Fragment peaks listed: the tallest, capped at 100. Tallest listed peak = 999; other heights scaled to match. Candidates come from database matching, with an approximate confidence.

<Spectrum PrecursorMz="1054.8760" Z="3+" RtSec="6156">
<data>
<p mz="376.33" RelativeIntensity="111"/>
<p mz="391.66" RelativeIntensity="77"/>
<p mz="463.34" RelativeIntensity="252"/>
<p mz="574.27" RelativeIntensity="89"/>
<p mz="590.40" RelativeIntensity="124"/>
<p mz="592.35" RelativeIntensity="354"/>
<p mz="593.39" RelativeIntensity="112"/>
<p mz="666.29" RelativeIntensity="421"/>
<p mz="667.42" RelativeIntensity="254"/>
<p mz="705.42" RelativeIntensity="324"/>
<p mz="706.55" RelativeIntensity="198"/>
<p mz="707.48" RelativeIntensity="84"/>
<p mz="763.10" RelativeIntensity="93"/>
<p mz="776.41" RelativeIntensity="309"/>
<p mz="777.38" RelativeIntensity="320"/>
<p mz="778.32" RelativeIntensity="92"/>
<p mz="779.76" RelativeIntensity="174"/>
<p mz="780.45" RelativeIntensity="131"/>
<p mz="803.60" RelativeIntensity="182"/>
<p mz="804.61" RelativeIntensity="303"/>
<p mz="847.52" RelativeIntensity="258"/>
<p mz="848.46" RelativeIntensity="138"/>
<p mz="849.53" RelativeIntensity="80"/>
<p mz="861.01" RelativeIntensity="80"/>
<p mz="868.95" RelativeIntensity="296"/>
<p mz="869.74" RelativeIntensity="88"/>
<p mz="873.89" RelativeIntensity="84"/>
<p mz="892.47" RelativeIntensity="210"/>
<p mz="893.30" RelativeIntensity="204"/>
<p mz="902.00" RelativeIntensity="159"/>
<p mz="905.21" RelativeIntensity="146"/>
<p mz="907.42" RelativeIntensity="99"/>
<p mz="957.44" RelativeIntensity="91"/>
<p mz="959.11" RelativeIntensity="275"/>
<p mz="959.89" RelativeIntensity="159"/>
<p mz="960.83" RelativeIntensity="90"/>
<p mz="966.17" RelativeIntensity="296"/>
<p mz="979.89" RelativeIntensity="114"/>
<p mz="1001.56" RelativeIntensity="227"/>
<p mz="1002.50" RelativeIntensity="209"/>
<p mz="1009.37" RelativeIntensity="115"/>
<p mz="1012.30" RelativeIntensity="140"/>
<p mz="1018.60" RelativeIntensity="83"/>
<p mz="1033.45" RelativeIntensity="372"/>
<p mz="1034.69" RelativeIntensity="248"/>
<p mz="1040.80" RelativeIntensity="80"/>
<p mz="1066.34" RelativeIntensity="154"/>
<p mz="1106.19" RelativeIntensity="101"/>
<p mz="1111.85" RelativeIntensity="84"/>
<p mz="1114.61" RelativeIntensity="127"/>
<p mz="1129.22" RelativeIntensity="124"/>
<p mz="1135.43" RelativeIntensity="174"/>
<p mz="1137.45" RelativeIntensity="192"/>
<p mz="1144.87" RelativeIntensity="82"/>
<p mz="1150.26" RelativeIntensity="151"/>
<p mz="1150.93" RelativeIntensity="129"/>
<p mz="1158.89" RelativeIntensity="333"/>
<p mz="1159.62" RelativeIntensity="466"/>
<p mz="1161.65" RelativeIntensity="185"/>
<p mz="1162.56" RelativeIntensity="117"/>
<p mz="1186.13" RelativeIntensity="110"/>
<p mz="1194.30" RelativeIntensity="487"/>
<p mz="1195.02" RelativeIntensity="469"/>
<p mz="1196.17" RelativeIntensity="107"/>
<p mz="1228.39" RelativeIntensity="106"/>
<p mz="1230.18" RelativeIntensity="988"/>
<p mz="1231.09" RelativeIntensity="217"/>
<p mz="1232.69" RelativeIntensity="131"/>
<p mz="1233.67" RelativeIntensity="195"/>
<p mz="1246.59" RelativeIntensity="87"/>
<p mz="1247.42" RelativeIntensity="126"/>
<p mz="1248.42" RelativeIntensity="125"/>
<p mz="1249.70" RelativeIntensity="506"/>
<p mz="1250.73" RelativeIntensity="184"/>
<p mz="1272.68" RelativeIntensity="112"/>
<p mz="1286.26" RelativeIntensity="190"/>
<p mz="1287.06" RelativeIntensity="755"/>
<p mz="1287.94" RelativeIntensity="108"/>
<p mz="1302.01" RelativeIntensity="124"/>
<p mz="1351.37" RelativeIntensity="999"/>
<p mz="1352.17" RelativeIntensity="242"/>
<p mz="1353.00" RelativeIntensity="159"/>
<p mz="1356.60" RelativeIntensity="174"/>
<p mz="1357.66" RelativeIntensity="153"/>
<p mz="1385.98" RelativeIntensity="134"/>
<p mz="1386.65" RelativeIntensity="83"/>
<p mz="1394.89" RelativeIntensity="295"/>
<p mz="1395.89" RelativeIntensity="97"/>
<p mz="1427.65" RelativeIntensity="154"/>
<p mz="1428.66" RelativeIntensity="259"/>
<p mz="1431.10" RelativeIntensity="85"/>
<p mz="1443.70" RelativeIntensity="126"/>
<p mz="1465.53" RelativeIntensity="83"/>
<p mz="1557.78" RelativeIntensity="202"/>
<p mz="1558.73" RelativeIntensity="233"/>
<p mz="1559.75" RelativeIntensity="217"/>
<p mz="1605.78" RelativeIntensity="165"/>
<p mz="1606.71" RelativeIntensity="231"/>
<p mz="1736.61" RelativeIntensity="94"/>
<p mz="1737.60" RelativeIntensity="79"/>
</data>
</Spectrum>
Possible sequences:
1. [TMT6plex]-HAEVPPGTC[Nethylmaleimide]PVDPFEAQWAALESK[TMT6plex] 99%
Modifications: a TMT 6/10/11-plex tag on the N-terminus, N-ethylmaleimide on C9 and a TMT 6/10/11-plex tag on K24
Calculated monoisotopic mass: 3161.5898 Da
Explained intensity: 29%
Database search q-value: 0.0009
Source protein: Protein numb homolog (Numb, Q9QZS3)
Position in protein: 605-628
Residues the ladder does not order: H1-V4, P5-T8, P10-V11, P13-E15
Peaks accounted for: y1 376.33, y2 463.34, y3 592.35, y3 13C 593.39, b4 666.29, y4 705.42, y5 776.41, y12++ 803.60, y6 847.52, y6 13C 848.46, y13++ 861.01, b14-H2O++ 892.47, y15++ 959.11, b15++ 966.17, b8 1018.60, y7 1033.45, b18++ 1158.89, y8 1161.65, y8 13C 1162.56, b19++ 1194.30, y9 1232.69, b9 1246.59, b21++ 1286.26, b12 1557.78, b12 13C 1558.73, y12 1605.78

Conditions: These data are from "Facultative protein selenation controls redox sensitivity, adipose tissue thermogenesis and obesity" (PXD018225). This one is from Mus musculus. Proteolytic enzyme: trypsin. Fragment spectra were generated by CID and measured on LTQ Orbitrap Velos. Fragment masses are of low resolution, good to about 0.5 m/z.